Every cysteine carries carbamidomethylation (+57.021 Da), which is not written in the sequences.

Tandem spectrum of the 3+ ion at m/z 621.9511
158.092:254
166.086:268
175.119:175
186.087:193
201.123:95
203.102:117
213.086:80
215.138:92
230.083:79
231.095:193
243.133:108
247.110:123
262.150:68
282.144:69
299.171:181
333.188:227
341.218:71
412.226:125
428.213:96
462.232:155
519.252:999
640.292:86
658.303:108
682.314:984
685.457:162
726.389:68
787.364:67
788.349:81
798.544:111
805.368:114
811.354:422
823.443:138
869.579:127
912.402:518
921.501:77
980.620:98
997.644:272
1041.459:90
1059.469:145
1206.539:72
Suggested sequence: NALETEFFTEYGEASR
Est. probability: 99%
Not ruled out: -
Modified residues: none | Molecular formula: C82H118N20O30 | Mass error: -0.4 ppm | Matched intensity: 76% | Neutral mass: 1862.831 Da | Order not fixed by the main ion series: N1-A2, T5-E6
Peak labels: 158.09 is a2, 175.12 is y1, 186.09 is b2, 203.10 is internal ET-CO, 213.09 is internal ET-H2O, 215.14 is internal LE-CO, 231.10 is internal ET, 243.13 is internal LE, 262.15 is y2, 282.14 is b3-NH3, 299.17 is b3, 333.19 is y3, 428.21 is b4, 462.23 is y4, 519.25 is y5, 640.29 is b6-H2O, 658.30 is b6, 682.31 is y6, 787.36 is b7-H2O, 788.35 is b7-NH3, 805.37 is b7, 811.35 is y7, 912.40 is y8, 1041.46 is y9-H2O, 1059.47 is y9, 1206.54 is y10
Probably mixed in: VM[+15.9949]QALGVLLGVK [z=2] - 247.11 is b2, 685.46 is y7, 798.54 is y8, 869.58 is y9, 997.64 is y10

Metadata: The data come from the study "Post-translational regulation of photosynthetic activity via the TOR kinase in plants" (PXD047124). Organism(s): Nicotiana benthamiana. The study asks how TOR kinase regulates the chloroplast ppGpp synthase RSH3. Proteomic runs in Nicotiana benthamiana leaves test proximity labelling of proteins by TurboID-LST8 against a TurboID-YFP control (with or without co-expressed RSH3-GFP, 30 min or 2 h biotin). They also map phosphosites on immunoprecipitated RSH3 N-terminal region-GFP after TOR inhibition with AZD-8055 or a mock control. Sample details: material: leaf; treatment: biotin labelling; extract: streptavidin enrichment of biotinylated proteins. Digest: trypsin. The instrument was Q Exactive, and the fragmentation method was HCD.